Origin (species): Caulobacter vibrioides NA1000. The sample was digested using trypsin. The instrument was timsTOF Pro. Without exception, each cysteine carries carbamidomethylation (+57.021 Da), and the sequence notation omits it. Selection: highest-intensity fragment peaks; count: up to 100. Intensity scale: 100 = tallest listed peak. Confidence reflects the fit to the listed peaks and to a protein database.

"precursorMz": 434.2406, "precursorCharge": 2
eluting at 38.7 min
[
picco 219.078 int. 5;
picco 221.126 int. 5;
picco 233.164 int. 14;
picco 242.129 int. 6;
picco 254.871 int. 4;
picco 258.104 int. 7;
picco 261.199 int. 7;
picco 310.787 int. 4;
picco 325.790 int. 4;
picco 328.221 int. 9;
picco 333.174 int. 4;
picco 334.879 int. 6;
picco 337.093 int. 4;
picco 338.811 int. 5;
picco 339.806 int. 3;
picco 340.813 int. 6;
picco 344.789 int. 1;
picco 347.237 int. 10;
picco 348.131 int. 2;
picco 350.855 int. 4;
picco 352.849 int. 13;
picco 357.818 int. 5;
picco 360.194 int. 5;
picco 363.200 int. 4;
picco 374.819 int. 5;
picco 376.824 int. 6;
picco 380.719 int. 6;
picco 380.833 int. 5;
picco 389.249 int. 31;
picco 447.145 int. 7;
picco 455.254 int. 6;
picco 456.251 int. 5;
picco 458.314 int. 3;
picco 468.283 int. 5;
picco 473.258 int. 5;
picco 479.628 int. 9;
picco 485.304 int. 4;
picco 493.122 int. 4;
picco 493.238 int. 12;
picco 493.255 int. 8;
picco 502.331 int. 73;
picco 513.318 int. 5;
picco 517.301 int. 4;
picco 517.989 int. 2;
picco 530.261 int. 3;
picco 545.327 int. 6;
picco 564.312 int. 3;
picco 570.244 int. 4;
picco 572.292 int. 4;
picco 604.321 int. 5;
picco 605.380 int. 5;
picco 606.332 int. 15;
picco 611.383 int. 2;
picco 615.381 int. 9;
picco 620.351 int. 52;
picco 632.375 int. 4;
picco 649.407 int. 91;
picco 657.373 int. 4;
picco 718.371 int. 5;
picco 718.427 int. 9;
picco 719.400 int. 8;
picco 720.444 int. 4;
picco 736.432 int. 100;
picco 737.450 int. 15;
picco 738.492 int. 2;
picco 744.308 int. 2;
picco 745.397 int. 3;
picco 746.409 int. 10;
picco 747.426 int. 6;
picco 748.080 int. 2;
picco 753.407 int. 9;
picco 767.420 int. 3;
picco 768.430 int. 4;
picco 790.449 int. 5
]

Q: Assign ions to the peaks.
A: 219.078 = b2, 328.221 = internal ITL, 348.131 = b3-H2O, 389.249 = y3, 485.304 = y4-NH3, 502.331 = y4, 632.375 = y5-NH3, 649.407 = y5, 718.427 = y6-H2O, 719.400 = y6-NH3, 736.432 = y6

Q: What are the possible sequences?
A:
1) MSFITLR, 0.98